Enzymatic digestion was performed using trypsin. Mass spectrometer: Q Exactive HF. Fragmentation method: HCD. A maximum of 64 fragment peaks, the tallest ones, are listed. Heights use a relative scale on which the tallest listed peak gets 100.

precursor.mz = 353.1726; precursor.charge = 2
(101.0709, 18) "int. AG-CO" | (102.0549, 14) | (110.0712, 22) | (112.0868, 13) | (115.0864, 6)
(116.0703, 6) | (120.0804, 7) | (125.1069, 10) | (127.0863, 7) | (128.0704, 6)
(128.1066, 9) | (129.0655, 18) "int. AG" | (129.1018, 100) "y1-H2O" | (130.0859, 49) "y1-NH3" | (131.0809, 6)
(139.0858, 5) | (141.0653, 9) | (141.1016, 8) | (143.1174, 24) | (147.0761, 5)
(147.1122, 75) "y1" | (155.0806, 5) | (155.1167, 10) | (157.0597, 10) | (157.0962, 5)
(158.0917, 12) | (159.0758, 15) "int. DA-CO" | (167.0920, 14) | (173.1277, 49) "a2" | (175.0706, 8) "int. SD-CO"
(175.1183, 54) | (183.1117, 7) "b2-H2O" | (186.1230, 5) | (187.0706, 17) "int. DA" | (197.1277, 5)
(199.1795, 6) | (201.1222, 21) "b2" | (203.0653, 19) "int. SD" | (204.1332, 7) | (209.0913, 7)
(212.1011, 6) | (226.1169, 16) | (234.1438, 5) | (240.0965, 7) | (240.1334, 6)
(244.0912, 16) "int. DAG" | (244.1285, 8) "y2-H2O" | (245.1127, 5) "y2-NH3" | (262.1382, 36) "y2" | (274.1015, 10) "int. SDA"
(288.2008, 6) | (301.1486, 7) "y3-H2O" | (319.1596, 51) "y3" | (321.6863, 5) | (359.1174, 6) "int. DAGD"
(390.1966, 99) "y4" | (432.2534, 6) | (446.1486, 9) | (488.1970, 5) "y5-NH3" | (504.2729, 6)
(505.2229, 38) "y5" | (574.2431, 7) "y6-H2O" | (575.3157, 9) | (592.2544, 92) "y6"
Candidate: LSDAGDK, secure
Modified residues: none
Chemical formula: C28H48N8O13
Calculated monoisotopic mass: 704.3341 Da
Precursor error: -4.9 ppm
Explained intensity: 67%
Bond coverage: 6 of 6
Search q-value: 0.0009